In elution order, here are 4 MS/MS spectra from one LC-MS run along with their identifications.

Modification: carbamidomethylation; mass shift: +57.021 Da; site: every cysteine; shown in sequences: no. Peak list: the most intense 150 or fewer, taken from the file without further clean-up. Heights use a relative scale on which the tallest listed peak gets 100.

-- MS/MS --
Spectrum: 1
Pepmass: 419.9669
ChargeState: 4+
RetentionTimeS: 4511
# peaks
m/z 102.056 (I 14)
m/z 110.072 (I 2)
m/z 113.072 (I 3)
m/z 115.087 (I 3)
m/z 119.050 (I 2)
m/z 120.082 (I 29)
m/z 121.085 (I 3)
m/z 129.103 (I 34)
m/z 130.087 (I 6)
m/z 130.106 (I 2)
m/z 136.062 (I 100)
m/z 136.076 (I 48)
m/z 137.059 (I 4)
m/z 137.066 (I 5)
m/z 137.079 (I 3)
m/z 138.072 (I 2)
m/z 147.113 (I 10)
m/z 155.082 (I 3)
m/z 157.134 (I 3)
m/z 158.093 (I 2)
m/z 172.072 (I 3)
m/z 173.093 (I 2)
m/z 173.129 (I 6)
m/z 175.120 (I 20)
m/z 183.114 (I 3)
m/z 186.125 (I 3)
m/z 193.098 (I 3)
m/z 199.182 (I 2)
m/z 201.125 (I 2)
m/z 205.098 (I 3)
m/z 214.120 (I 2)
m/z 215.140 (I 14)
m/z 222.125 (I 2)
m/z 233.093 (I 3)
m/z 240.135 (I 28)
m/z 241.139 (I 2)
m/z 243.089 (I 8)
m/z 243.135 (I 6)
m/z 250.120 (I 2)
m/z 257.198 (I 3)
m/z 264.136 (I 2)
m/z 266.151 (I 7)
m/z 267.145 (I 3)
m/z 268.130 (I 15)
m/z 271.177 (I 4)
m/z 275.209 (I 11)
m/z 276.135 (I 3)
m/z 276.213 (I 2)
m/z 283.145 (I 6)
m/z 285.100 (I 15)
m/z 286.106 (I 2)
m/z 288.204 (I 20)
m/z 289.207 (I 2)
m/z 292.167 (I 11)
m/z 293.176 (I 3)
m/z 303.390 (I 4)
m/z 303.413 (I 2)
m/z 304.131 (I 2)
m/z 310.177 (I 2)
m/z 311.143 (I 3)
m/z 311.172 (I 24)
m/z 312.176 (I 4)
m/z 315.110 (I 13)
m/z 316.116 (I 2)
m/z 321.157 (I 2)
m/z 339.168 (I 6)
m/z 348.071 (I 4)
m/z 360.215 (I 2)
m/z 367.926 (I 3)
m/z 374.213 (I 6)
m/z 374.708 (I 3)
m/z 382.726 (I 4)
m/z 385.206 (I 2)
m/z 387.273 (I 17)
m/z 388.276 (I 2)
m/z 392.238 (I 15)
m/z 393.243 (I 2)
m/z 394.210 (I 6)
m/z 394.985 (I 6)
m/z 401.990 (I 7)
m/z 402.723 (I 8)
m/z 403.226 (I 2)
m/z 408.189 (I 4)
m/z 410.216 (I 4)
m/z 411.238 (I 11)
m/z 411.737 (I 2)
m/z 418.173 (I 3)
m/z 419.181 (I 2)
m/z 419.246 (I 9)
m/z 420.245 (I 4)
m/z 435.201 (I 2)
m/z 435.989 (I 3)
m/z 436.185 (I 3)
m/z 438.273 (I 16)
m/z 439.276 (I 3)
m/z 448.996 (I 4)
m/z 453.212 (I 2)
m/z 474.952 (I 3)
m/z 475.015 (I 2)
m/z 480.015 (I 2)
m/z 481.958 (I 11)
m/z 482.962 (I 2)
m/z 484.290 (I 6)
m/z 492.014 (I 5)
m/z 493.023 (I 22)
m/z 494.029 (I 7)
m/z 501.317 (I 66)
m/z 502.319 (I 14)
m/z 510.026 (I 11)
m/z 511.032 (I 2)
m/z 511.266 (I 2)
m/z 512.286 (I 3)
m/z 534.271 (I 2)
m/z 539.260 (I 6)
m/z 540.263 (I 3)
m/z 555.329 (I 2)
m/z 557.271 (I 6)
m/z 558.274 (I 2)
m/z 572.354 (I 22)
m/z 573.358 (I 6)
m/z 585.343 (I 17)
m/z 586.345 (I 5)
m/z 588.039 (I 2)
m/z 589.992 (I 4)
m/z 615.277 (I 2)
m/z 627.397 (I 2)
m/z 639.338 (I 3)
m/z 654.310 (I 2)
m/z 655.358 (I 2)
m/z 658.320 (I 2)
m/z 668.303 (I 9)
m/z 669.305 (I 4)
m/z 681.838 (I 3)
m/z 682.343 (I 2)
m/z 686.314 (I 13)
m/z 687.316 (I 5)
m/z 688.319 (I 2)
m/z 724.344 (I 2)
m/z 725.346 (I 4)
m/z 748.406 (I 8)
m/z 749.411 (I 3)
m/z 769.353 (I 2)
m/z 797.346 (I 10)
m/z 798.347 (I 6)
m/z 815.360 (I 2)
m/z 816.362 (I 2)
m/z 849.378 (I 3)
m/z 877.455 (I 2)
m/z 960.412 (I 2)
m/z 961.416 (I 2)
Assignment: LEAAREEEYFYKK as its M+1 isotope [almost certain]
Formula: C77H114N18O24
Share of listed intensity explained: 24%
Neutral mass: 1675.838 Da (M+1 peak)
Stretches of unproven order: L1-E2, R5-E7
Assignments: immonium E at 102.056 | immonium F at 120.082 | immonium F iso1 at 121.085 | y1-H2O at 129.103 | y1-NH3 at 130.087 | y1-H2O iso1 at 130.106 | immonium Y at 136.076 | immonium Y iso1 at 137.079 | y1 at 147.113 | a2 at 215.140 | b2 at 243.135 | y2-H2O at 257.198 | y2 at 275.209 | y2 iso1 at 276.213 | y4²⁺ at 293.176 | y5²⁺ at 374.708 | b4 at 385.206 | y3 at 438.273 | y3 iso1 at 439.276 | y4 at 585.343 | y4 iso1 at 586.345 | y10²⁺ at 681.838 | y10²⁺ iso1 at 682.343 | y5 at 748.406 | y5 iso1 at 749.411 | y6 at 877.455

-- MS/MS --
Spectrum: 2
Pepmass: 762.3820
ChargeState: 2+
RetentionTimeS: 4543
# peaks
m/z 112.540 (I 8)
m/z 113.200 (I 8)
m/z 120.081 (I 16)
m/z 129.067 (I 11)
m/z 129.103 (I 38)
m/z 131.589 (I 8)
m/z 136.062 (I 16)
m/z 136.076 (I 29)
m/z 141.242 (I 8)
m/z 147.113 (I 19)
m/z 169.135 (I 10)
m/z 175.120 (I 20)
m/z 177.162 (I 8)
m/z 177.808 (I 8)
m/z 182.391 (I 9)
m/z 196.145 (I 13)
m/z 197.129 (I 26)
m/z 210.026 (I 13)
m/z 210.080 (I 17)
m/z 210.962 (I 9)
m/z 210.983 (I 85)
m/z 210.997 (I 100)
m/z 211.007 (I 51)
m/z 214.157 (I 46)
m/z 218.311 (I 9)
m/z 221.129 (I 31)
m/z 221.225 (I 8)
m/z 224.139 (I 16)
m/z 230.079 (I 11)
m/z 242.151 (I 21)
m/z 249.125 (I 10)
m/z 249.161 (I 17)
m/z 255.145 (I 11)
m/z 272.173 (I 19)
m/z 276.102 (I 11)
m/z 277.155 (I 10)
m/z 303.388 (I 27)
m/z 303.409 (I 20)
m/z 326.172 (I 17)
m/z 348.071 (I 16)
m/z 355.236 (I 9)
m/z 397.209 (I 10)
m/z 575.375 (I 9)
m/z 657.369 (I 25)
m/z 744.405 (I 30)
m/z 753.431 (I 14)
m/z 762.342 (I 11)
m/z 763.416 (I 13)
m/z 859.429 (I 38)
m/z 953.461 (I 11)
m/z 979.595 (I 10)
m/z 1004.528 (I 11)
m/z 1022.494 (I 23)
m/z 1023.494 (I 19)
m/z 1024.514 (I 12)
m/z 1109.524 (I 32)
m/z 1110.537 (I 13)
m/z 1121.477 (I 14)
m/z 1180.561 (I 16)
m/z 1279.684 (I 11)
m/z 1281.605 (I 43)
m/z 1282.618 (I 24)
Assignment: QLTASYSDGQLSPR as its M+1 isotope [almost certain]
Formula: C64H103N19O24
Share of listed intensity explained: 33%
Neutral mass: 1522.749 Da (M+1 peak)
Stretches of unproven order: Q1-L2, S7-D8, G9-S12
Assignments: immonium Y at 136.076 | y1 at 175.120 | a2 at 214.157 | b2-H2O at 224.139 | b2 at 242.151 | y2-NH3 at 255.145 | y2 at 272.173 | b3-NH3 at 326.172 | b4-NH3 at 397.209 | y6 at 657.369 | y8 at 859.429 | y9 at 1022.494 | y9 iso1 at 1023.494 | y10 at 1109.524 | y11 at 1180.561 | y12 at 1281.605 | y12 iso1 at 1282.618

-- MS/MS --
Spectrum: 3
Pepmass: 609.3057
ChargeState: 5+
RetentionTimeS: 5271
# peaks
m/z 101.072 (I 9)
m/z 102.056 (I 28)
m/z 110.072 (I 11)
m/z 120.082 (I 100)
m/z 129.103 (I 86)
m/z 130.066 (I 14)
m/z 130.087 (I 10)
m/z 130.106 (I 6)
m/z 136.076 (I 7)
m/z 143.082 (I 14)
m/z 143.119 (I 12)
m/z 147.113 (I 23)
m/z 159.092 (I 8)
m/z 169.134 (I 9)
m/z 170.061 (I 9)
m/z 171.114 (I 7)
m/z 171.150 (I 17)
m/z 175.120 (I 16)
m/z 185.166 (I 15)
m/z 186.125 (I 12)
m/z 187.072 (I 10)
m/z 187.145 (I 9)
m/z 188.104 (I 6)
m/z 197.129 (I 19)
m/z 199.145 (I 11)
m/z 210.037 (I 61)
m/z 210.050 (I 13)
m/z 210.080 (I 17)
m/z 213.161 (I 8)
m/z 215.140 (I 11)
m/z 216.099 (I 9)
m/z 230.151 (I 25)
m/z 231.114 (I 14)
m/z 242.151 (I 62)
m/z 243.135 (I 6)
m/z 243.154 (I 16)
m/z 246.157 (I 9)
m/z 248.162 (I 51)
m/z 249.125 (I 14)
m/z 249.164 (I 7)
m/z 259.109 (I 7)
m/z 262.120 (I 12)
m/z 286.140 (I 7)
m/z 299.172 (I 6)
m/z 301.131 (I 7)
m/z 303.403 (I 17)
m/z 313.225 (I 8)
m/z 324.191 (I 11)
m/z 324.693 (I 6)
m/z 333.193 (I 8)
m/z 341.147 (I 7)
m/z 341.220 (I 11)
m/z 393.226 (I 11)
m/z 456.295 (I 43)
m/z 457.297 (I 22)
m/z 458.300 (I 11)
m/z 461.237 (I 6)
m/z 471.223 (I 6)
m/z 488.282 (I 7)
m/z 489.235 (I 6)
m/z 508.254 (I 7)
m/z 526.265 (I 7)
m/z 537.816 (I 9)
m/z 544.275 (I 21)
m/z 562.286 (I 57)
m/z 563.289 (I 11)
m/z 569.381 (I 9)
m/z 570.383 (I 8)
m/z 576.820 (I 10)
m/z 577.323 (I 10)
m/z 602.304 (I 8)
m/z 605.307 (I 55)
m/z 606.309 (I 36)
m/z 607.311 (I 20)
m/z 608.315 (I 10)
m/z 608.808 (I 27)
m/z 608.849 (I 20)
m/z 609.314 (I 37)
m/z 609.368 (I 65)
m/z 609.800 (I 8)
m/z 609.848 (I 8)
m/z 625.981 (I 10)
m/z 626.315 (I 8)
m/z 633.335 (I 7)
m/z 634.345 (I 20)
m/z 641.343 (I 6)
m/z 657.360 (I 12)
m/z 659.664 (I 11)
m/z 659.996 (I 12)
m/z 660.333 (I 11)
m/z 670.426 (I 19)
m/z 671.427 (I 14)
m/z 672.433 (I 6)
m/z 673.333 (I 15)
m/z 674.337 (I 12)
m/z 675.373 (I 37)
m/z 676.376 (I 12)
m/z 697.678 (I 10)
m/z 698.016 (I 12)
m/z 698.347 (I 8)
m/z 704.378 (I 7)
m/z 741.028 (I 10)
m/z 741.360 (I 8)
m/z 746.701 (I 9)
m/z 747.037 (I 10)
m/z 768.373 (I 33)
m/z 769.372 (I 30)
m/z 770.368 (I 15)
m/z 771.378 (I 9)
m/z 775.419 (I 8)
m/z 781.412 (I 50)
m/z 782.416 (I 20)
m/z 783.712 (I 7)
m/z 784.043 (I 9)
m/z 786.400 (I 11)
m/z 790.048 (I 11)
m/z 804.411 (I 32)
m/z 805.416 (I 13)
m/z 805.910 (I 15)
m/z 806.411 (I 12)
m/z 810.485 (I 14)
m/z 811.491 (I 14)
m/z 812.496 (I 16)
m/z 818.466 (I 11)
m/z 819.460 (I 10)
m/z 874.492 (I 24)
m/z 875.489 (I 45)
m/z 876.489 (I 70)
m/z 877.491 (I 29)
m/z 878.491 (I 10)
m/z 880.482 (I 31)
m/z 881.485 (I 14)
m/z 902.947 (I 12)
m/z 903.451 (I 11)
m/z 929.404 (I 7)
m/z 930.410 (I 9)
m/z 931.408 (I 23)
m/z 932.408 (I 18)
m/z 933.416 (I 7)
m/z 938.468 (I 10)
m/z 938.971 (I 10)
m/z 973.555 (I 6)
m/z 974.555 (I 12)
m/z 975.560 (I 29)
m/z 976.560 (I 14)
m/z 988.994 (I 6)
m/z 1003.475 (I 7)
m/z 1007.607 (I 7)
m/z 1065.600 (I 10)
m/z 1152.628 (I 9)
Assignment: TKTSSGIEFNTAGHSNQESGKVFGSLETK as its M+1 isotope [highly likely]
Formula: C129H205N37O48
Share of listed intensity explained: 37%
Neutral mass: 3041.492 Da (M+1 peak)
Stretches of unproven order: T1-K2, T3-G6, G13-H14, S15-Q17, G20-K21, S25-E27
Assignments: immonium Q at 101.072 | immonium E at 102.056 | immonium H at 110.072 | immonium F at 120.082 | y1-H2O at 129.103 | y1-NH3 at 130.087 | y1-H2O iso1 at 130.106 | y1 at 147.113 | b2 at 230.151 | y2 at 248.162 | y2 iso1 at 249.164 | b6-H2O at 544.275 | b6 at 562.286 | b6 iso1 at 563.289 | y11²⁺ at 576.820 | y5 at 577.323 | y17³⁺ at 602.304 | y18³⁺ at 625.981 | y18³⁺ iso1 at 626.315 | y6 at 634.345 | y12²⁺ at 641.343 | b7-H2O at 657.360 | y19³⁺ at 659.664 | y19³⁺ iso1 at 659.996 | y19³⁺ iso2 at 660.333 | b7 at 675.373 | b7 iso1 at 676.376 | y20³⁺ at 697.678 | y20³⁺ iso1 at 698.016 | y20³⁺ iso2 at 698.347 | y21³⁺ at 746.701 | y21³⁺ iso1 at 747.037 | y7 at 781.412 | y7 iso1 at 782.416 | b8-H2O at 786.400 | b8 at 804.411 | b8 iso1 at 805.416 | y15²⁺ at 805.910 | y15²⁺ iso1 at 806.411 | y8 at 880.482 | y8 iso1 at 881.485 | y17²⁺ at 902.947 | y17²⁺ iso1 at 903.451 | y18²⁺ at 938.468 | y18²⁺ iso1 at 938.971 | y19²⁺ at 988.994 | y10 at 1065.600 | y11 at 1152.628

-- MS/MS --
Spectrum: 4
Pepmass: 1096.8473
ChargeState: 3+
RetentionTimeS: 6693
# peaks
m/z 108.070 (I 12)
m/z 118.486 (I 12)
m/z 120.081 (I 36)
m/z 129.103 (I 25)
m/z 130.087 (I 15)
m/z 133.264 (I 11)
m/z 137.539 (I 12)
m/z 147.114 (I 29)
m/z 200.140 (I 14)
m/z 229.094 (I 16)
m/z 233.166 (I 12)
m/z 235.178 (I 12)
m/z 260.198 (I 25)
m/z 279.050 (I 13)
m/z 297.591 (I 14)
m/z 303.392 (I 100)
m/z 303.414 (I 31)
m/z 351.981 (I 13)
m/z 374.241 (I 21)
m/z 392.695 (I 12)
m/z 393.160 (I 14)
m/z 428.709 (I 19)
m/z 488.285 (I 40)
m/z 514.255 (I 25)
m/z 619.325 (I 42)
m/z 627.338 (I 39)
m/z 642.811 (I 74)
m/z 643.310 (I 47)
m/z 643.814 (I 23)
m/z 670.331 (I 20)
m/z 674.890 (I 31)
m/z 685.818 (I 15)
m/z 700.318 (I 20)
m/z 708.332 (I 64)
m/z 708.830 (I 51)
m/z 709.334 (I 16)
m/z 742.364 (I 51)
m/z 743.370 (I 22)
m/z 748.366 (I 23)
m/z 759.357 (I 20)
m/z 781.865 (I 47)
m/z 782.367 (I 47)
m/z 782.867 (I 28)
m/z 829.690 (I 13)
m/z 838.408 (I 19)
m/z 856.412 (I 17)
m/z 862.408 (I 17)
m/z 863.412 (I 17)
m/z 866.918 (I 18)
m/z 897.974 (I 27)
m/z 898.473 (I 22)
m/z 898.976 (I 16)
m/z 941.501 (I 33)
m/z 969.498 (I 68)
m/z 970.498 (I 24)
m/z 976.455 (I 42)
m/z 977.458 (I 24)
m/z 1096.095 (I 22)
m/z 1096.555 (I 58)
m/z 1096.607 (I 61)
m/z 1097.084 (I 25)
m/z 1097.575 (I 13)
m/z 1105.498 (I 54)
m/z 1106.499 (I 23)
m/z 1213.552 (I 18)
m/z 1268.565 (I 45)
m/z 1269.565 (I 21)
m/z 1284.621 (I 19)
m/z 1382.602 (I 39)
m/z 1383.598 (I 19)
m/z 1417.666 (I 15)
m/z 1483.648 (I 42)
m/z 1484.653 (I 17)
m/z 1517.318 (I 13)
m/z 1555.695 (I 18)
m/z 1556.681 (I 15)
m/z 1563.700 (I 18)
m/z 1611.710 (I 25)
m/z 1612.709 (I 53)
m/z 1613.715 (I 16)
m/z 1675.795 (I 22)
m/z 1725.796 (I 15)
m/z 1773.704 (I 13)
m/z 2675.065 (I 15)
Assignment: YRGHLDNISNNMFIGATNYENNEMNNIK as its M+2 isotope [almost certain]
Formula: C139H212N42O47S2
Share of listed intensity explained: 66%
Neutral mass: 3287.520 Da (M+2 peak)
Stretches of unproven order: Y1-H4, S9-N11
Assignments: immonium F at 120.081 | y1-H2O at 129.103 | y1-NH3 at 130.087 | y1 at 147.114 | int(NN) at 229.094 | y2 at 260.198 | y3 at 374.241 | int(NMF) at 393.160 | b7²⁺ at 428.709 | y4 at 488.285 | b4 at 514.255 | y5 at 619.325 | b5 at 627.338 | b11²⁺ at 642.811 | b11²⁺ iso1 at 643.310 | b11²⁺ iso2 at 643.814 | b12²⁺ at 708.332 | b12²⁺ iso1 at 708.830 | b12²⁺ iso2 at 709.334 | b6 at 742.364 | b6 iso1 at 743.370 | y6 at 748.366 | b13²⁺ at 781.865 | b13²⁺ iso1 at 782.367 | b13²⁺ iso2 at 782.867 | b14²⁺ at 838.408 | b7 at 856.412 | y7 at 862.408 | y7 iso1 at 863.412 | b15²⁺ at 866.918 | a8 at 941.501 | b8 at 969.498 | b8 iso1 at 970.498 | y8 at 976.455 | y8 iso1 at 977.458 | y9 at 1105.498 | y9 iso1 at 1106.499 | y10 at 1268.565 | y10 iso1 at 1269.565 | b11 at 1284.621 | y11 at 1382.602 | y11 iso1 at 1383.598 | y12 at 1483.648 | y12 iso1 at 1484.653 | y14 at 1611.710 | y14 iso1 at 1612.709 | y14 iso2 at 1613.715 | b14 at 1675.795

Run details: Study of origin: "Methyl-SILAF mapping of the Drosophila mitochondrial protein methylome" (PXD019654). The analysed material came from Drosophila melanogaster. The enzyme used for digestion was trypsin. These are HCD spectra.